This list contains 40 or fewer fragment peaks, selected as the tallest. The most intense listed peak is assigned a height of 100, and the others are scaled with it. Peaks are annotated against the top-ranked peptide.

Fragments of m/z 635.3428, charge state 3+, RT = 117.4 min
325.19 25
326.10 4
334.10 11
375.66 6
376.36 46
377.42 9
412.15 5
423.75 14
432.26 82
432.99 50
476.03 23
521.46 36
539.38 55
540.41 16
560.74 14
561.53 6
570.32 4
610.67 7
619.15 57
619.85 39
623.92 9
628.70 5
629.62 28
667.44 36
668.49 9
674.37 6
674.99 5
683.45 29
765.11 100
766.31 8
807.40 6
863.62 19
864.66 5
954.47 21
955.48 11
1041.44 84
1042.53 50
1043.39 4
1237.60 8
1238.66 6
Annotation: 376.36 [y1 +K(tmt)], 539.38 [y2 +Y], 667.44 [y3 +Q], 334.10 [y3^2], 863.62 [y5 +PV], 476.03 [y6^2 +S], 807.40 [b5], 954.47 [b6 +F], 1041.44 [b7 +S], 521.46 [b7^2], 1237.60 [b9 +PV], 619.15 [b9^2], 683.45 [b10^2 +Q], 765.11 [b11^2 +Y], 560.74 [b8-H2O^2], 432.26 [b2-H2O or y5^2], 629.62 [parent-H2O^3], 377.42 [y1 isotope], 540.41 [y2 isotope], 668.49 [y3 isotope], 864.66 [y5 isotope], 955.48 [b6 isotope], 1042.53 [b7 isotope], 1238.66 [b9 isotope]
Assignment: (tmt)-YGIEDFSPVQYK(tmt) (very strong, 99%)
Modified residues: a TMT 6/10/11-plex tag on the N-terminus and a TMT 6/10/11-plex tag on K12
Molecular formula: C84[13C]8H136N16[15N]2O25
Calculated mass: 1903.0133 Da
Backbone bonds with an ion: 6 of 11
Protein: EF-hand domain-containing family member C2 (EFHC2, A0A671TRE6)
Position in protein: 365-376
Neutral mass: 1903.007 Da

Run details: Taxon: Sparus aurata. Cleavage enzyme: trypsin. Fragmentation: CID. Expect fragment mass errors of up to 0.5 m/z.